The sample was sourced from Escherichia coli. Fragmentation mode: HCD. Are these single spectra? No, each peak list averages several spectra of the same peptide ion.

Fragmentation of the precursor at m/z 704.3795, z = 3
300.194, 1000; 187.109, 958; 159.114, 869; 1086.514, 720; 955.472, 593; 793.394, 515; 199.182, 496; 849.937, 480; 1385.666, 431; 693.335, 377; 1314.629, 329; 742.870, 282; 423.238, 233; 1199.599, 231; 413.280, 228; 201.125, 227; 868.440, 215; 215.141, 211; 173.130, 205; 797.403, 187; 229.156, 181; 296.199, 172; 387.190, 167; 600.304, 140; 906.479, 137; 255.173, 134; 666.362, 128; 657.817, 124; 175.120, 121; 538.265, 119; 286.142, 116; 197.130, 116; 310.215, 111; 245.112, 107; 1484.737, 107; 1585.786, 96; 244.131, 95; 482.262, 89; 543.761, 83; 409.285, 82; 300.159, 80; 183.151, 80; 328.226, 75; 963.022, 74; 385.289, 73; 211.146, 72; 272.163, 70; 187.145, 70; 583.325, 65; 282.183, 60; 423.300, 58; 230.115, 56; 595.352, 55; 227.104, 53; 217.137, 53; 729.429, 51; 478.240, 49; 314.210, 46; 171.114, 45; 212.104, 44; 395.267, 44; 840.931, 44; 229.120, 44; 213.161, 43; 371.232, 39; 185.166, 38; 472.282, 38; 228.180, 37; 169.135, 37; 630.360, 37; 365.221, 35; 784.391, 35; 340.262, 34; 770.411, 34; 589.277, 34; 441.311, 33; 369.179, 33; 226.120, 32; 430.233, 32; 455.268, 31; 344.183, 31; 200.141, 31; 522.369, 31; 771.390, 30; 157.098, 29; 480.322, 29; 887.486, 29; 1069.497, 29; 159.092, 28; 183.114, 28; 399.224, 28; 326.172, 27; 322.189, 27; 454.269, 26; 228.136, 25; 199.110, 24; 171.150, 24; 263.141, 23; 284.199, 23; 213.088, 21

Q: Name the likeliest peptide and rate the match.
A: SVLIITVADIMSAMKDTFR
How sure: very high, 99%

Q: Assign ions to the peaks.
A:
m/z 175.120: y(1)
m/z 322.189: y(2)
m/z 423.238: y(3)
m/z 538.265: y(4)
m/z 666.362: y(5)
m/z 797.403: y(6)
m/z 868.440: y(7)
m/z 955.472: y(8)
m/z 478.240: y(8)^2
m/z 1086.514: y(9)
m/z 543.761: y(9)^2
m/z 1199.599: y(10)
m/z 600.304: y(10)^2
m/z 1314.629: y(11)
m/z 657.817: y(11)^2
m/z 1385.666: y(12)
m/z 693.335: y(12)^2
m/z 1484.737: y(13)
m/z 742.870: y(13)^2
m/z 1585.786: y(14)
m/z 793.394: y(14)^2
m/z 849.937: y(15)^2
m/z 906.479: y(16)^2
m/z 963.022: y(17)^2
m/z 187.109: b(2)
m/z 300.194: b(3)
m/z 413.280: b(4)
m/z 1069.497: y(9)-NH3
m/z 784.391: y(14)-H2O^2
m/z 840.931: y(15)-H2O^2
m/z 282.183: b(3)-H2O
m/z 395.267: b(4)-H2O
m/z 159.114: a(2)
m/z 385.289: a(4)
m/z 171.114: internal-VA
m/z 173.130: internal-TV-CO
m/z 183.114: internal-TV-H2O
m/z 185.166: internal-VL-CO
m/z 187.145: internal-IT-CO
m/z 197.130: internal-IT-H2O
m/z 201.125: internal-TV
m/z 213.161: internal-VL
m/z 215.141: internal-IT
m/z 229.120: internal-DI
m/z 244.131: internal-KD
m/z 272.163: internal-TVA
m/z 286.142: internal-VAD
m/z 296.199: internal-ITV-H2O
m/z 300.159: internal-ADI
m/z 310.215: internal-IIT-H2O
m/z 314.210: internal-ITV
m/z 328.226: internal-IIT
m/z 340.262: internal-LII
m/z 387.190: internal-TVAD
m/z 399.224: internal-VADI
m/z 441.311: internal-LIIT